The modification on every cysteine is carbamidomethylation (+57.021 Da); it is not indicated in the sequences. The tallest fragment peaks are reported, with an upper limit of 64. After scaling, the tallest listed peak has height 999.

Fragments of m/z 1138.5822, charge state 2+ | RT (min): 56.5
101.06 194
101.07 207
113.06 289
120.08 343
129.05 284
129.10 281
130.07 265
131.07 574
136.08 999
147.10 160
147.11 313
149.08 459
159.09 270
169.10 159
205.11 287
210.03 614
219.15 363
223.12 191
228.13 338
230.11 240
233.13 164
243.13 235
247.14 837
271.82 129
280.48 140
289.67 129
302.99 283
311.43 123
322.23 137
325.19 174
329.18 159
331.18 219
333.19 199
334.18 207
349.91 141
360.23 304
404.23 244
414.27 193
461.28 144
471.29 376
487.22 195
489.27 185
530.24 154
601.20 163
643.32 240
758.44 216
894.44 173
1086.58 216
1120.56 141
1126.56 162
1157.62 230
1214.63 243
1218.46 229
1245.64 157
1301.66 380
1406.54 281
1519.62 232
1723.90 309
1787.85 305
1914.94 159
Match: FVLEPELM(ox)SGANDVSSLGPVAK (prob. 99%)
PTMs: oxidation on M8
Calculated monoisotopic mass: 2275.1406 Da
Mass error: +4.1 ppm
Intensity explained: 34%
Protein match: UDP-glucose:glycoprotein glucosyltransferase 2 (UGGT2, Q9NYU1)
Location: 1017-1038
Species: Homo sapiens
Neutral mass: 2275.150 Da
Order not shown by the fragments: F1-V2, P5-M8, N12-V14, S15-L17, P19-A21
Annotation: imm. F = 120.08 | y_1-H2O+ = 129.10 | y_1+ = 147.11 | a_2+ = 219.15 | b_2+ = 247.14 | internal GPVA = 325.19 | b_3+ = 360.23 | y_4+ = 414.27 | a_4+ = 461.28 | y_5+ = 471.29 | b_4+ = 489.27 | y_8+ = 758.44 | y_18++ = 894.44 | y_11+ = 1086.58 | y_12+ = 1157.62 | y_13+ = 1214.63 | y_14+ = 1301.66 | y_18+ = 1787.85

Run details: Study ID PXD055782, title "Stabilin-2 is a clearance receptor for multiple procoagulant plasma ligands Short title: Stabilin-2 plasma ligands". Organism of origin: Homo sapiens. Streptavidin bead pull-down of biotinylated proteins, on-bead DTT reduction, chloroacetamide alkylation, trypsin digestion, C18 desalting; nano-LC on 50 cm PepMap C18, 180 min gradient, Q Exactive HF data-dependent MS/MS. The sample: material: cultured cells incubated with human plasma; treatment: human plasma and biotin (TurboID proximity labeling); extract: streptavidin pull-down of biotinylated proteins. The peptides result from digestion with trypsin. Dissociation method: HCD.